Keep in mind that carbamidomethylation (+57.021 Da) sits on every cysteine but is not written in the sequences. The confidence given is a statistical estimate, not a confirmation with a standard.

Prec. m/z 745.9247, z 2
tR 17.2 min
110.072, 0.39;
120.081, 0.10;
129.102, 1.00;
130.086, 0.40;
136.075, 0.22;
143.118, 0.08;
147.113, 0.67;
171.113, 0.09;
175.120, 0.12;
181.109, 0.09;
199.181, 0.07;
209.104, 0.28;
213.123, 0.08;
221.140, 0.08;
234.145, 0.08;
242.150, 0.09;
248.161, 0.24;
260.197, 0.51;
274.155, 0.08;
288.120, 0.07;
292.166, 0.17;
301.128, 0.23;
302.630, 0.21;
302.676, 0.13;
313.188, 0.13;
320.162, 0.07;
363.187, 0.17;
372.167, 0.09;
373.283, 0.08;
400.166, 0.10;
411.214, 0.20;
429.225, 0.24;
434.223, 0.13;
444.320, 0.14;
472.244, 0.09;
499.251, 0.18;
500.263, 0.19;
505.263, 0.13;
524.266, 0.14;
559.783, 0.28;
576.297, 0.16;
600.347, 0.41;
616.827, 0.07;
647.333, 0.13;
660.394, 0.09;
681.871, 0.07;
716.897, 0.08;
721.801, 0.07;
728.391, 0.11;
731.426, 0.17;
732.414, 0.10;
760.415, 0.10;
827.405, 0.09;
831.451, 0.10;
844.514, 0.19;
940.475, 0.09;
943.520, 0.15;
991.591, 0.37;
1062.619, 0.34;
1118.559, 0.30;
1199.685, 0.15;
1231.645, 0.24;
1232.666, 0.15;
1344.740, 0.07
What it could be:
- KYHAFLASEAIIK (confidence 0.99)
PTMs: none
Monoisotopic mass: 1489.8293 Da
Precursor mass error: +3.7 ppm
Explained intensity: 71%
Neutral mass: 1489.835 Da
Order taken from the database: S8-E9
Matched peaks:
110.072, 0.39 [immonium H];
120.081, 0.10 [immonium F];
129.102, 1.00 [y1-H2O];
130.086, 0.40 [y1-NH3];
136.075, 0.22 [immonium Y];
143.118, 0.08 [?];
147.113, 0.67 [y1];
171.113, 0.09 [?];
175.120, 0.12 [?];
181.109, 0.09 [int. HA-CO];
199.181, 0.07 [?];
209.104, 0.28 [int. HA];
213.123, 0.08 [?];
221.140, 0.08 [?];
234.145, 0.08 [?];
242.150, 0.09 [?];
248.161, 0.24 [?];
260.197, 0.51 [y2];
274.155, 0.08 [b2-H2O];
288.120, 0.07 [int. ASE];
292.166, 0.17 [b2];
301.128, 0.23 [int. YH];
302.630, 0.21 [?];
302.676, 0.13 [?];
313.188, 0.13 [?];
320.162, 0.07 [?];
363.187, 0.17 [?];
372.167, 0.09 [int. YHA];
373.283, 0.08 [y3];
400.166, 0.10 [?];
411.214, 0.20 [b3-H2O];
429.225, 0.24 [b3];
434.223, 0.13 [?];
444.320, 0.14 [y4];
472.244, 0.09 [?];
499.251, 0.18 [?];
500.263, 0.19 [b4];
505.263, 0.13 [?];
524.266, 0.14 [b9^2];
559.783, 0.28 [b10^2];
576.297, 0.16 [?];
600.347, 0.41 [y11^2];
616.827, 0.07 [?];
647.333, 0.13 [b5];
660.394, 0.09 [y6];
681.871, 0.07 [y12^2];
716.897, 0.08 [?];
721.801, 0.07 [?];
728.391, 0.11 [?];
731.426, 0.17 [y7];
732.414, 0.10 [?];
760.415, 0.10 [b6];
827.405, 0.09 [?];
831.451, 0.10 [b7];
844.514, 0.19 [y8];
940.475, 0.09 [?];
943.520, 0.15 [?];
991.591, 0.37 [y9];
1062.619, 0.34 [y10];
1118.559, 0.30 [b10];
1199.685, 0.15 [y11];
1231.645, 0.24 [b11];
1232.666, 0.15 [?];
1344.740, 0.07 [b12]

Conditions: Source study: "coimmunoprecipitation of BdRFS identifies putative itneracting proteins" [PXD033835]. organism=Brachypodium distachyon. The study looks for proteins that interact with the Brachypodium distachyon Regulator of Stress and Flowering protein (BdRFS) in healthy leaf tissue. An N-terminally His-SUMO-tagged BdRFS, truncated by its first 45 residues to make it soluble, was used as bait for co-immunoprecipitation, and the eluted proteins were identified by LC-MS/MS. Conditions of this sample: material: leaf; health: healthy; extract: co-immunoprecipitation eluate, in-gel trypsin digest. Digestion enzyme: trypsin. Fragment spectra were generated by HCD and measured on Q Exactive HF.